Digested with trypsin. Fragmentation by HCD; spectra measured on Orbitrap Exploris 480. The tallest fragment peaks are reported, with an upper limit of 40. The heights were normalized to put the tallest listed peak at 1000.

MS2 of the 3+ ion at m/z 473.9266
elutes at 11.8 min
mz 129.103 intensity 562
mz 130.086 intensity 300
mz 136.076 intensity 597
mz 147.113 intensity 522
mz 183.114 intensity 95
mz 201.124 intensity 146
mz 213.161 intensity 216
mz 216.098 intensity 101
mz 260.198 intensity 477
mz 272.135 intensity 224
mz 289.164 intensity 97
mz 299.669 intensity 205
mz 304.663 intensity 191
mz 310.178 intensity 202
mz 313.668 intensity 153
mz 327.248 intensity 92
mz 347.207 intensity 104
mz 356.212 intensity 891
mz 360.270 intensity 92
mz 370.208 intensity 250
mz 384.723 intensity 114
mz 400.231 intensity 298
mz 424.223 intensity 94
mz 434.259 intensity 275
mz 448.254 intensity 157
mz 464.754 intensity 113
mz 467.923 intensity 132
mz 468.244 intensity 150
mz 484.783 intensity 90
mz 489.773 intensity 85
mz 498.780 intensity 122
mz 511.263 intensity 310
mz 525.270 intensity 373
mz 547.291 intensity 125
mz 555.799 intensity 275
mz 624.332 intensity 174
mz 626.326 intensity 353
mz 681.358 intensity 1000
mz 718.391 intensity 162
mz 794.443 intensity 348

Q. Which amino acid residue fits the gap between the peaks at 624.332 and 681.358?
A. For a gap of 57.026, the match is glycine (G), with residue mass 57.021.

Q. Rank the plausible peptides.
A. RDKPELGVTNYK (confident, 99%)

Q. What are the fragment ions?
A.
  129.103 y1-18
  130.086 y1-17
  136.076 immonium Y
  147.113 y1
  183.114 int VT-18
  201.124 int VT
  216.098 int TN
  272.135 b2
  304.663 b5-18^2
  310.178 y2
  313.668 b5^2
  370.208 b6^2
  400.231 b3
  424.223 y3
  448.254 b8^2
  467.923 parent-18^3
  468.244 parent-17^3
  489.773 b9-18^2
  498.780 b9^2
  525.270 y4
  547.291 b10-17^2
  555.799 b10^2
  624.332 y5
  626.326 b5
  681.358 y6
  794.443 y7

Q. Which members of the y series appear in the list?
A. y1, y2, y3, y4, y5, y6 and y7.

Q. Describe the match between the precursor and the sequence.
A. Theoretical m/z 473.9245; mass error +4.4 ppm.